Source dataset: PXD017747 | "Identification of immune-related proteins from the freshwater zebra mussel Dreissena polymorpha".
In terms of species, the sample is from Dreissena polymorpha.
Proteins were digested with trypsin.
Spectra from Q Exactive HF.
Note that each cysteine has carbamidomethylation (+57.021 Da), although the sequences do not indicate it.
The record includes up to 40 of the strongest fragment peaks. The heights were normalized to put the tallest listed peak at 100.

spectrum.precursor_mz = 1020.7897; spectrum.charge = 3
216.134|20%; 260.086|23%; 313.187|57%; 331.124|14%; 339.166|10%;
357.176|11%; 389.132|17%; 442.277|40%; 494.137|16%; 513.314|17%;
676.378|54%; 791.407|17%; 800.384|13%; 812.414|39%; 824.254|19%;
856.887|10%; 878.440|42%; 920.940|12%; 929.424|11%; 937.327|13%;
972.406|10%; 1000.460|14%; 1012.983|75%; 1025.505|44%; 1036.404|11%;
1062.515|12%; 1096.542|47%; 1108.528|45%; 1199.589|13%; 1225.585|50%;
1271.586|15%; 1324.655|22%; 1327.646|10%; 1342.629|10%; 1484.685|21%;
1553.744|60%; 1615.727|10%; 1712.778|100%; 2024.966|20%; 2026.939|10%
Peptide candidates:
  SGDACM(+15.99)ADLVPSKPMCVEAFSDYAPLGR, 99%
Chemical formula: C129H202N34O44S4 | Share of listed intensity explained: 74% | Protein match: Elongation factor 1-alpha (DPMN_070061, A0A9D3Z4Q3) | Neutral mass: 3059.347 Da
Explained peaks: 216.134 (internal-SK), 260.086 (b(3)), 313.187 (internal-PSK), 331.124 (b(4)), 389.132 (internal-PMC), 442.277 (y(4)), 494.137 (internal-DACM(+15.99)), 513.314 (y(5)), 676.378 (y(6)), 791.407 (y(7)), 824.254 (b(8)), 856.887 (y(15)^2), 878.440 (y(8)), 920.940 (y(16)^2), 972.406 (b(10)-CH4SO), 1012.983 (y(18)^2), 1025.505 (y(9)), 1036.404 (b(10)), 1062.515 (y(19)^2), 1096.542 (y(10)), 1225.585 (y(11)), 1324.655 (y(12)), 1484.685 (y(13)), 1615.727 (y(14)), 1712.778 (y(15)), 2024.966 (y(18))